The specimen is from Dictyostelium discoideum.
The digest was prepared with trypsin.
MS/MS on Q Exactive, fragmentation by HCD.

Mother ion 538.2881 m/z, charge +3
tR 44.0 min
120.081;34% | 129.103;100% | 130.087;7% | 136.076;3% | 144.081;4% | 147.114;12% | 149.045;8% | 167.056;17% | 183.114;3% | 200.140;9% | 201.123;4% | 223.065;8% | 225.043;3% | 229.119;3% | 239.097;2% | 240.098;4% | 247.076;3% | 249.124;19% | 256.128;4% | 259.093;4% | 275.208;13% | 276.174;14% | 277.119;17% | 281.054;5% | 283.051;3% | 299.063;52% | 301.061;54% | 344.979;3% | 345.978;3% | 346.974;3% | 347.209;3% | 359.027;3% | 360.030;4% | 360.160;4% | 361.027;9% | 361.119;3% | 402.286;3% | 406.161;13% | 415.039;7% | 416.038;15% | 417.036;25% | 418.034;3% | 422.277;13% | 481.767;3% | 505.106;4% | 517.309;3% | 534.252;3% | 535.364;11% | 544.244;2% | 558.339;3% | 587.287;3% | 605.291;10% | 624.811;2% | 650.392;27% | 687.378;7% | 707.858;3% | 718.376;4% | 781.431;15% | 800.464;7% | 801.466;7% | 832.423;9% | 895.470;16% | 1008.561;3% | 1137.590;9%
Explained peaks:
ion	m/z
y1	147.114
y2	275.208
y3	422.277
y4	535.364
y5	650.392
y6	781.431
y7	895.470
y8	1008.561
y9	1137.590
b2	200.140
b3	347.209
b5	605.291
b6	718.376
b7	832.423
y1-18	129.103
y1-17	130.087
y10-18^2+	624.811
b2-17	183.114
b5-18	587.287
int(MDL)	360.160
int(NMD)	361.119
int(FEE)	406.161
imm. F	120.081
Sequences that fit: {"AKFEELNMDLFKK": 0.99}
Modified residues: none | Bonds covered: 11 of 12